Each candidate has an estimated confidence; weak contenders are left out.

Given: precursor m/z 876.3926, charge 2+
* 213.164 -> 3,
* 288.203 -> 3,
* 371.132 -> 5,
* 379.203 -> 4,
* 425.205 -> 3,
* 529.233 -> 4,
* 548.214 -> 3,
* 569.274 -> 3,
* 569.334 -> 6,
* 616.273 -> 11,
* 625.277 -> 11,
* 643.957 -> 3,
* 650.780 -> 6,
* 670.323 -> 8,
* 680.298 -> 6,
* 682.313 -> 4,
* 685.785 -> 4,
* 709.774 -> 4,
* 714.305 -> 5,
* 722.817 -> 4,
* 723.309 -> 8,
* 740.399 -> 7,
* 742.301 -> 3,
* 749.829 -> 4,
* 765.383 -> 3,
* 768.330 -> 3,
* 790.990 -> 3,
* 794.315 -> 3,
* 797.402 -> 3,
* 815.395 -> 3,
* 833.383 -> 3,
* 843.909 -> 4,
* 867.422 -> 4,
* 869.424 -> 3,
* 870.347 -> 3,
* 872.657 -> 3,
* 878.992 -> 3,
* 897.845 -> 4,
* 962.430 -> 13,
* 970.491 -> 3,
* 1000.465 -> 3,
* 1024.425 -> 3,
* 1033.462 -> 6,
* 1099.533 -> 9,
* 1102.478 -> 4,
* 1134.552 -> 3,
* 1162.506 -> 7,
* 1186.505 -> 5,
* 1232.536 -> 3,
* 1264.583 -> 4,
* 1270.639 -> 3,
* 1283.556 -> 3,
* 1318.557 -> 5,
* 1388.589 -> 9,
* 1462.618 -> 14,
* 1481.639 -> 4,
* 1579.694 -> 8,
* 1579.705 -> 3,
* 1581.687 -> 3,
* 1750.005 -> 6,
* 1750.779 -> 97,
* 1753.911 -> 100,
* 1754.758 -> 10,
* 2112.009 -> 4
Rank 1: KYTYNYEAESSSGVPG (90%)
PTMs: none | Monoisotopic mass: 1750.7686 Da | Cleavages seen: 7 of 15 | Specificity: one end was not made by the enzyme
Annotated peaks:
| m/z | ion |
|---|---|
| 1462.62 | b(13)-H2O |
| 962.43 | b(7) |
| 625.28 | b(10) 2+ |
| 616.27 | b(10)-H2O 2+ |
| 670.32 | b(5) |
| 1579.69 | b(14) |
| 1162.51 | b(9) |
| 1033.46 | b(8) |
| 1318.56 | b(11)-H2O |
| 833.38 | b(6) |

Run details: The biological material was derived from Homo sapiens. The sample was digested using trypsin. The measurements were made on timsTOF Pro. Fragments with a clear isotope pattern were recalculated as singly charged ions.